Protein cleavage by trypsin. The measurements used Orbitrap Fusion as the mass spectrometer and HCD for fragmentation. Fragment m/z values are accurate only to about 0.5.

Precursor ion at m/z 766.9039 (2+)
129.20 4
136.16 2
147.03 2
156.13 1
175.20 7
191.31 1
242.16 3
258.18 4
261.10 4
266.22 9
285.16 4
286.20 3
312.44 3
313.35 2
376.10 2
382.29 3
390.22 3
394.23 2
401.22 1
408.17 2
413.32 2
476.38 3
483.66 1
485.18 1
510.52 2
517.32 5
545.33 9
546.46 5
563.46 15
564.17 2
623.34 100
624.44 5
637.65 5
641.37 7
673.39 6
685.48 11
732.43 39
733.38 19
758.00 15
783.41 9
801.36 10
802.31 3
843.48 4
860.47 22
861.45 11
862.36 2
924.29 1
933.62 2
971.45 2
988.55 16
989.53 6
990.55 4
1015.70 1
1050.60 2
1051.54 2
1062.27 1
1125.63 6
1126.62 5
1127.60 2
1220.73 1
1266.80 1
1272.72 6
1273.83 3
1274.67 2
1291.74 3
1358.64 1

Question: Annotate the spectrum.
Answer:
ion	m/z
y6+	732.43
y7+	860.47
y6+ 13C	733.38
y8+	988.55
parent-H2O++	758.00
y9++	563.46
y7+ 13C	861.45
y11++	685.48
b6+	801.36
b6-H2O+	783.41
b4+	545.33
y1+	175.20
b5+	673.39
y8+ 13C	989.53
y10+	1272.72
y9+	1125.63
a4+	517.32
b2+	261.10
y7-NH3+	843.48
b3-H2O+	390.22
b6+ 13C	802.31
y10+ 13C	1273.83
b3+	408.17

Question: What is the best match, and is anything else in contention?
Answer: YPFHKQPPTYVR
Confidence: 99%
Lower-ranked matches: none in contention

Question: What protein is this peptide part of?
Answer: Lipase maturation factor 2 (LMF2, Q9BU23), residues 547 to 558.

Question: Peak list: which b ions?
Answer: b2, b3, b4, b5 and b6.